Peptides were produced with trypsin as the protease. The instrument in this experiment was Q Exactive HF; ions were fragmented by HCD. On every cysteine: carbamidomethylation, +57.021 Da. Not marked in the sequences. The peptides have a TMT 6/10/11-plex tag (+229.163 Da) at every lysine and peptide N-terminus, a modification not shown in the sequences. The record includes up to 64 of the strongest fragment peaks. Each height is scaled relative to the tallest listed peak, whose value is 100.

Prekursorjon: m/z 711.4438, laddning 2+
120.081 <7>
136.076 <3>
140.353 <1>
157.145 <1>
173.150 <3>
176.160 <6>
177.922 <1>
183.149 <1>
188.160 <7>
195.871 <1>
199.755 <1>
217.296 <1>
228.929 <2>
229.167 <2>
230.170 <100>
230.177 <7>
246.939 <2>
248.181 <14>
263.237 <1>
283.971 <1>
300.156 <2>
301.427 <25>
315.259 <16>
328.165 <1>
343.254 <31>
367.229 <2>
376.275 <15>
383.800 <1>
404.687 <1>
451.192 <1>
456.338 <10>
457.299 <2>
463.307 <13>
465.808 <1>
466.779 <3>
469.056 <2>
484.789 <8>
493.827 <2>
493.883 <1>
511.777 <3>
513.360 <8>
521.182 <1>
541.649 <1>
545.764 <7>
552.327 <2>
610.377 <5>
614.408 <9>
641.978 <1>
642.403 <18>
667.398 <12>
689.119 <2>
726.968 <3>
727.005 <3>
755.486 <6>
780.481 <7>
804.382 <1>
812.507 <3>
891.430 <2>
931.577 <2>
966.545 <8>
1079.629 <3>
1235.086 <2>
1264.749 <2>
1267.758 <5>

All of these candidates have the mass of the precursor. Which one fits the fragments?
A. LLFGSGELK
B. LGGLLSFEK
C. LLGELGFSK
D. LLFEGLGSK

Candidate C, LLGELGFSK.

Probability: 99%
Labelled peaks: Imm-F (120.08) | intact tag (230.17) | internal-LGE (300.16) | a1 (315.26) | b1 (343.25) | y1 (376.28) | b2 (456.34) | y2 (463.31) | b3 (513.36) | y3 (610.38) | a4 (614.41) | b4 (642.40) | y4 (667.40) | b5 (755.49) | y5 (780.48) | b6 (812.51) | y7 (966.55) | y8 (1079.63)